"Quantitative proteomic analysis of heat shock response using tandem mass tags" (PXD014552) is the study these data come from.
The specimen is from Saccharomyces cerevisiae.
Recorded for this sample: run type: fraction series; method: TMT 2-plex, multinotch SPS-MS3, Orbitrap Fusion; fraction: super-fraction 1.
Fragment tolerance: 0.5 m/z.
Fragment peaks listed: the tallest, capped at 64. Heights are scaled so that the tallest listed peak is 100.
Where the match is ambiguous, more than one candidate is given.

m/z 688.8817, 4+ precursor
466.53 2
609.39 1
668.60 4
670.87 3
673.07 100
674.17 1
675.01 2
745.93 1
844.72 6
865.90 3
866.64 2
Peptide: unassigned